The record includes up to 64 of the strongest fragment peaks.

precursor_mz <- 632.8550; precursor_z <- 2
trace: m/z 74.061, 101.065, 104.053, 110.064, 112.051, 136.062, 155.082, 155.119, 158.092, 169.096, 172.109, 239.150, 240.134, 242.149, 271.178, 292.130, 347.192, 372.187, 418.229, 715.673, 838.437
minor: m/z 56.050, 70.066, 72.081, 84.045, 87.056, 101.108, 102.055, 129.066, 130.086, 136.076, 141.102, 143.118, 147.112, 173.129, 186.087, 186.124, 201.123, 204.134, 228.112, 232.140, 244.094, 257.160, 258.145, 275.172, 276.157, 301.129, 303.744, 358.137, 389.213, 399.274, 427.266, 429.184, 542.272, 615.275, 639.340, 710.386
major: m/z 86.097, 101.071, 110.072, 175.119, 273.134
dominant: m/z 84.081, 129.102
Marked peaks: 175.119 (y1 +R), 639.340 (y5), 710.386 (y6 +A), 838.437 (y7 +Q), 186.124 (b2 +KG), 257.160 (b3 +A), 427.266 (b5 +GI), 158.092 (y1-NH3), 169.096 (b2-NH3), 239.150 (b3-H2O), 240.134 (b3-NH3), 101.108 (a1), 186.087 (internal GAG), 242.149 (internal AGI), 72.081 (immonium V), 74.061 (immonium T), 84.045 (immonium Q-NH3), 84.081 (immonium K-NH3), 86.097 (immonium L/I), 101.071 (immonium Q), 136.076 (immonium Y)
Potential peptides:
#1 KGAGIQATYTVR (99%)
Mods: none | Formula: C55H93N17O17 | Theoretical neutral mass: 1263.6935 Da | Error: +1.5 ppm | Matched intensity: 44% | Bond coverage: 6 of 11 | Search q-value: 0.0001 | Protein: Large ribosomal subunit protein bL19 (rplS, A0A3F3GX72) | Position in protein: 53-64

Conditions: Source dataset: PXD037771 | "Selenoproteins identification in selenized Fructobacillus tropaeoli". This one is from Fructobacillus tropaeoli. Sample details: strain: CRL 2034; material: cell-free extract; medium: MRSf; time: 24 h growth; extract: size-exclusion chromatography selenium peak fraction, trypsin digest. Digestion was done with trypsin. Fragmentation: HCD; instrument: Q Exactive HF.